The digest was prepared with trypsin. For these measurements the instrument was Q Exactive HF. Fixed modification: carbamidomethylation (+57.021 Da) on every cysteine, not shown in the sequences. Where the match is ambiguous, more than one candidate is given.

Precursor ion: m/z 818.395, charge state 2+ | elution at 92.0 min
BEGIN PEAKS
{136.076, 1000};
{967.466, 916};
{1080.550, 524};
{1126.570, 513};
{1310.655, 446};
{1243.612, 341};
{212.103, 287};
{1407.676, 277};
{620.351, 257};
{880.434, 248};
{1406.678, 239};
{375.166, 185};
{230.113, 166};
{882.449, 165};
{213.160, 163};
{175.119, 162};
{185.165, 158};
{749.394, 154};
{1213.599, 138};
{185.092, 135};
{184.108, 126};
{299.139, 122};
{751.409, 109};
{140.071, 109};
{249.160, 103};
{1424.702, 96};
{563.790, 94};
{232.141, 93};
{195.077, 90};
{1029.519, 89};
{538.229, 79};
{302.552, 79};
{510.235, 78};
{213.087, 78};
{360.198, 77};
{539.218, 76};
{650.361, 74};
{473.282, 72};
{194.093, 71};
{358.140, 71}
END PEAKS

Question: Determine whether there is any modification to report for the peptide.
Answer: Modifications to report: none.

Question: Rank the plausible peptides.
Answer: QTYYLSMEFLQGR
Chance of being right: 99%
Could also be: none

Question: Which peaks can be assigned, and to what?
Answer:
| m/z | ion |
|---|---|
| 136.076 | imm(Y) |
| 175.119 | y1 |
| 212.103 | b2-H2O |
| 213.087 | b2-NH3 |
| 230.113 | b2 |
| 232.141 | y2 |
| 360.198 | y3 |
| 375.166 | b3-H2O |
| 473.282 | y4 |
| 538.229 | b4-H2O |
| 539.218 | b4-NH3 |
| 620.351 | y5 |
| 749.394 | y6 |
| 880.434 | y7 |
| 967.466 | y8 |
| 1080.550 | y9 |
| 1243.612 | y10 |
| 1406.678 | y11 |
| 1407.676 | y11 iso1 |

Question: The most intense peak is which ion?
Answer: The peak at m/z 136.076 comes from imm(Y), that is, the immonium ion of tyrosine.

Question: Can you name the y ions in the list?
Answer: y1, y2, y3, y4, y5, y6, y7, y8, y9, y10 and y11.

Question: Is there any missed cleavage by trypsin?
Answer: There are none.